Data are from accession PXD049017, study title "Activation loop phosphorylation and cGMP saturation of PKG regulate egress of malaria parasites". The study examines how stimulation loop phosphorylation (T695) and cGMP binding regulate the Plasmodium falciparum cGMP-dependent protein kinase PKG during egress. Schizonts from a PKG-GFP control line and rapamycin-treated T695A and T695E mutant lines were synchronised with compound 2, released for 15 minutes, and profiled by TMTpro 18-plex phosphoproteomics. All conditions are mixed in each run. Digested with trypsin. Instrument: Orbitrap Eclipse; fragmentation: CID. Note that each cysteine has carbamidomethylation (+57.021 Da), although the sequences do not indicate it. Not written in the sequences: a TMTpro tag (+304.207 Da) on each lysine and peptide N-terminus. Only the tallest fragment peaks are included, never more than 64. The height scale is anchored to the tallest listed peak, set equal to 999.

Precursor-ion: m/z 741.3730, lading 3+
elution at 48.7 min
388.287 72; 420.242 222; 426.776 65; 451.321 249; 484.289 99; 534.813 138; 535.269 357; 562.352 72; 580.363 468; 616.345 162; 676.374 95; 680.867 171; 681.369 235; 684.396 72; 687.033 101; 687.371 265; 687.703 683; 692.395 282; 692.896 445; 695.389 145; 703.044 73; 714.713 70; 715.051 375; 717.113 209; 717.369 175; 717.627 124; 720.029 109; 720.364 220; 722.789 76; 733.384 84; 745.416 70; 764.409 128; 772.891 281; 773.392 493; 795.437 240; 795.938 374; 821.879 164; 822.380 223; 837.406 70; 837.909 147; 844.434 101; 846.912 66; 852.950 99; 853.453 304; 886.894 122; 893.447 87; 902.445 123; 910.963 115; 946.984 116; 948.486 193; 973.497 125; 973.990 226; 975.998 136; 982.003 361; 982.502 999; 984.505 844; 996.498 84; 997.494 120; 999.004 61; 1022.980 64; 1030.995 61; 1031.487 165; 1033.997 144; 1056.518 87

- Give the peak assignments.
  y1 at 451.321, y2 at 580.363, y3 at 695.389, y8(2+) at 844.434, b1 at 420.242, b2 at 535.269, b4(2+) at 534.813, b5(2+) at 616.345, b6(2+) at 680.867, b8(2+) at 821.879, y2-H2O at 562.352, y4-H3PO4 at 764.409, y5-H3PO4 at 893.447, y6-H3PO4 at 1056.518, y8-H3PO4(2+) at 795.437, y9-H3PO4(2+) at 852.950, b8-H3PO4(2+) at 772.891, b9-H3PO4(2+) at 837.406, b6(2+)+i at 681.369, b8-H3PO4(2+)+i at 773.392, y8-H3PO4(2+)+i at 795.938, b8(2+)+i at 822.380

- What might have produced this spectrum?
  {"DDTKYES(ph)DEK": 0.99}

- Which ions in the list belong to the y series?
  y1, y2, y3 and y8.

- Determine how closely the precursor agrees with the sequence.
  We calculate m/z 741.3730, so the error is -0.1 ppm.